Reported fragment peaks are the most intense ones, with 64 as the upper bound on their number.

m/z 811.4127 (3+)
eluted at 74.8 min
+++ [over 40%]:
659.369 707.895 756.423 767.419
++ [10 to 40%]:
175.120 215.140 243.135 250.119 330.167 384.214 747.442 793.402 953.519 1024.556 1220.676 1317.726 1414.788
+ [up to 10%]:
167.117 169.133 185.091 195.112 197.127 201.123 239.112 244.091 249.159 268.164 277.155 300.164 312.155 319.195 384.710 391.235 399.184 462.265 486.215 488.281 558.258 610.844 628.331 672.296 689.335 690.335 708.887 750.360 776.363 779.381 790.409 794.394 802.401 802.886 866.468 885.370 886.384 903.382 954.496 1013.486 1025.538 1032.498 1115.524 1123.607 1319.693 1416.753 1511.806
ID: LESSSWGSSPPPPVASVPAHSSLR (confidence 99%)
PTMs: none; Chemical formula: C107H166N30O35; Calculated mass: 2431.2132 Da; Error: +1.3 ppm; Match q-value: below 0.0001; Precursor neutral mass: 2431.216 Da; Residues the ladder does not order: L1-E2, S4-S9, P13-V14, S16-V17, P18-A19, S21-L23
Marked peaks: 167.12: int PP-CO | 169.13: int PV-CO | 175.12: y1 | 185.09: int SP | 195.11: int PP | 197.13: int PV | 201.12: int SL | 215.14: a2 | 243.14: b2 | 268.16: int PVA | 300.16: y5++ | 312.16: b3-H2O | 330.17: b3 | 384.21: y7++ | 391.24: int PPPV | 399.18: b4-H2O | 462.27: y4 | 486.22: b5-H2O | 610.84: y12++ | 659.37: y13++ | 672.30: b6-H2O | 707.90: y14++ | 756.42: y15++ | 767.42: y7 | 903.38: b9-H2O | 953.52: y9 | 1024.56: y10 | 1220.68: y12 | 1317.73: y13 | 1414.79: y14

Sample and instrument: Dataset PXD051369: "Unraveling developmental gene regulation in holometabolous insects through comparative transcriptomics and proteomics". The sample analysed here came from Bombyx mori. Sample conditions: material: whole animal; time: pupa, day 3 post-pupation; stage: pupa. The digestion used trypsin. Recorded with HCD fragmentation (instrument: Orbitrap Exploris 480).